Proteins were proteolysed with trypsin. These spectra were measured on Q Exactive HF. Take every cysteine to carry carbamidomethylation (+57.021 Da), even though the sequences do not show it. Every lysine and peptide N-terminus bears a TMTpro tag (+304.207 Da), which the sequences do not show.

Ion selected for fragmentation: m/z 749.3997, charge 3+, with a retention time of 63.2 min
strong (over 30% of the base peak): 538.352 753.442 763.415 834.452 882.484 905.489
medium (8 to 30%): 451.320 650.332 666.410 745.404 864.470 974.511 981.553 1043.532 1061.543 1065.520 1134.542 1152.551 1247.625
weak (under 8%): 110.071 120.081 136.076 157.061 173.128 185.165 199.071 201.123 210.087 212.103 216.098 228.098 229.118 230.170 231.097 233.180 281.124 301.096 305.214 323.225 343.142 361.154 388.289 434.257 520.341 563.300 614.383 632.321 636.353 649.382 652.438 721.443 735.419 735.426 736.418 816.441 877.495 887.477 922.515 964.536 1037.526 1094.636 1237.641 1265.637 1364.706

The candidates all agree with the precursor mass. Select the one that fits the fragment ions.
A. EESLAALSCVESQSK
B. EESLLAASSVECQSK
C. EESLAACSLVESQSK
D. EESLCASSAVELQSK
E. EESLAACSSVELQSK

C. How many b and y ions does each candidate match? 14 for A, 7 for B, 17 for C, 7 for D and 12 for E.

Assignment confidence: 99%
Annotated peaks: b5+ 834.452, b6+ 905.489, b4+ 763.415, y2+ 538.352, y5+ 882.484, y4+ 753.442, b8-H2O+ 1134.542, y1+ 451.320, b3+ 650.332, b4-H2O+ 745.404, b8+ 1152.551, y6+ 981.553, y3+ 666.410, b7+ 1065.520, y5-H2O+ 864.470, b9-H2O+ 1247.625, b3-H2O+ 632.321, b9+ 1265.637, y3-NH3+ 649.382, b2+ 563.300, y4-H2O+ 735.426, internal-SL 201.123, cleaved tag 305.214, internal-VE 229.118, b5-H2O+ 816.441, internal-CSL-H2O 343.142, internal-SQ 216.098, y4-NH3+ 736.418, b10+ 1364.706, a7+ 1037.526, b1+ 434.257, a4+ 735.419, internal-CSL 361.154, a9+ 1237.641, internal-SL-CO 173.128, b6-H2O+ 887.477, a6+ 877.495, y7+ 1094.636, y2-H2O+ 520.341